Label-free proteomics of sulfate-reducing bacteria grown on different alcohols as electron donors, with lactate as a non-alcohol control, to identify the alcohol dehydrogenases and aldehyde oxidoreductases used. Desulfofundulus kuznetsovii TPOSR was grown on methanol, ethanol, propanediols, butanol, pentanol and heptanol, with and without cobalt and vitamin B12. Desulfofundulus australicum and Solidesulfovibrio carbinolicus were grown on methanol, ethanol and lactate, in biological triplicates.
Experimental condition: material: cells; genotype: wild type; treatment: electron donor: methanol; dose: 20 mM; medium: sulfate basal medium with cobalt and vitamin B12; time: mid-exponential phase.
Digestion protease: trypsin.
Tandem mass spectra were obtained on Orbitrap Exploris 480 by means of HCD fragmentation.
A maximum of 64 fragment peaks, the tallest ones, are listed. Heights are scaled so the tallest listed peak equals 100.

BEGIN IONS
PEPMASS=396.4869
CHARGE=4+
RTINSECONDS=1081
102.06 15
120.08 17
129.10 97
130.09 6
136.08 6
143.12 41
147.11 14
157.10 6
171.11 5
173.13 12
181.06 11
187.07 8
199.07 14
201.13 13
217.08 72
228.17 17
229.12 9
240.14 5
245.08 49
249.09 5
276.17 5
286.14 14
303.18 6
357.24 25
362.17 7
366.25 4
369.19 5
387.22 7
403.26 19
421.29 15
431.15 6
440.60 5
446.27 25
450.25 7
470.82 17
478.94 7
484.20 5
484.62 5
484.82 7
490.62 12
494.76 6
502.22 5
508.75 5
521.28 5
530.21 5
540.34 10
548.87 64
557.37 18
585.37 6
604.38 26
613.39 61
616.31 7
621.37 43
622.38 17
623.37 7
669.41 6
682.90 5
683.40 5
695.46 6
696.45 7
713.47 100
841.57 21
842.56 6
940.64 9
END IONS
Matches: {"IDEEGVVKPLRVTK": "99%"}
Modified residues: none
Molecular formula: C70H123N19O22
Calculated mass: 1581.9090 Da
Explained intensity: 50%
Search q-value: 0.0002
Neutral mass: 1581.918 Da
Peaks accounted for:
- y6, 713.47
- y1-H2O, 129.10
- y10²⁺, 548.87
- y11²⁺, 613.39
- y11-H2O²⁺, 604.38
- y6²⁺, 357.24
- y7, 841.57
- y8²⁺, 470.82
- immonium E, 102.06
- y7²⁺, 421.29
- y1, 147.11
- int(EGV), 286.14
- a2, 201.13
- y13³⁺, 490.62
- y8, 940.64
- b2, 229.12
- y6-NH3, 696.45
- int(DEEG), 431.15
- y6-H2O, 695.46
- y1-NH3, 130.09
- y10³⁺, 366.25